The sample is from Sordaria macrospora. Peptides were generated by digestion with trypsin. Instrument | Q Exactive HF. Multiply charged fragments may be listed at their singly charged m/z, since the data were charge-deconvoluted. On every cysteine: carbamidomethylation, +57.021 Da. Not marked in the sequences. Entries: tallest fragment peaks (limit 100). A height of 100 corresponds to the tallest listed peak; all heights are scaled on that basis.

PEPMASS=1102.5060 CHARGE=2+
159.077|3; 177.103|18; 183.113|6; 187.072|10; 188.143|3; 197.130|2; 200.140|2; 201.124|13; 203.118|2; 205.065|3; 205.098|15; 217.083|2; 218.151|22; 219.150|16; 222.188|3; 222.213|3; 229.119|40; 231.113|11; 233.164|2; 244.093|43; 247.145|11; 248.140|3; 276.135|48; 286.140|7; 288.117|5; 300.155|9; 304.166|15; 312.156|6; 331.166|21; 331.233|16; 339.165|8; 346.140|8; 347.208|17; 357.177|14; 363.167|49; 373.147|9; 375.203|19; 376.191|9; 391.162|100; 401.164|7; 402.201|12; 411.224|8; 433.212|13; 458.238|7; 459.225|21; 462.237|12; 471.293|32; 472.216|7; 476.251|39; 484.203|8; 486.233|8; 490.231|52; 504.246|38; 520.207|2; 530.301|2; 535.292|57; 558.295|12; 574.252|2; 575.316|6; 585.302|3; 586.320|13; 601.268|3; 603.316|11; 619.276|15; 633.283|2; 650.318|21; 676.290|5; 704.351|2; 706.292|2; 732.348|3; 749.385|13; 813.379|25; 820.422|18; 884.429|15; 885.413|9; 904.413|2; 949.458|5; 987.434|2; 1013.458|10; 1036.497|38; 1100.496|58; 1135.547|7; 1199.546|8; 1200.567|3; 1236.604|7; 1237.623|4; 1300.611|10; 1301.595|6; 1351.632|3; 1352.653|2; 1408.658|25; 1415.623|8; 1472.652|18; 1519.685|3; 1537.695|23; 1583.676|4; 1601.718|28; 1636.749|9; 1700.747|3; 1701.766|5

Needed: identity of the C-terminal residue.
K, that is, lysine.

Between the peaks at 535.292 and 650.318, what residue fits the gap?
A residue mass of 115.027, that of aspartate (D), matches the observed gap of 115.026.

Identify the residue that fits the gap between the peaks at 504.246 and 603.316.
The difference is 99.070, which corresponds to valine (V), residue mass 99.068.

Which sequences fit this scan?
IDAGFVEGDTVSEAYDGM[Oxidation]IAK - 0.99

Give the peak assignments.
* 200.14 = y2-H2O
* 201.12 = a2
* 218.15 = y2
* 229.12 = b2
* 244.09 = int. DAG
* 276.14 = int. AGF
* 286.14 = int. VEG
* 288.12 = int. SEA
* 300.16 = b3
* 304.17 = int. GFV
* 331.23 = y3
* 339.17 = b4-H2O
* 357.18 = b4
* 375.20 = int. AGFV
* 391.16 = int. DAGF
* 401.16 = int. VEGD
* 433.21 = int. GFVE
* 471.29 = y5-CH4SO
* 476.25 = a5
* 486.23 = b5-H2O
* 504.25 = b5
* 535.29 = y5
* 575.32 = a6
* 585.30 = b6-H2O
* 586.32 = y6-CH4SO
* 603.32 = b6
* 633.28 = y6-NH3
* 650.32 = y6
* 732.35 = b7
* 749.39 = y7-CH4SO
* 813.38 = y7
* 820.42 = y8-CH4SO
* 884.43 = y8
* 904.41 = b9
* 949.46 = y9-CH4SO
* 987.43 = b10-H2O
* 1013.46 = y9
* 1036.50 = y10-CH4SO
* 1100.50 = y10
* 1199.55 = y11
* 1236.60 = y12-CH4SO
* 1300.61 = y12
* 1351.63 = y13-CH4SO
* 1408.66 = y14-CH4SO
* 1415.62 = y13
* 1472.65 = y14
* 1537.70 = y15-CH4SO
* 1583.68 = y15-H2O
* 1601.72 = y15
* 1700.75 = y16

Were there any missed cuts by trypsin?
No, none.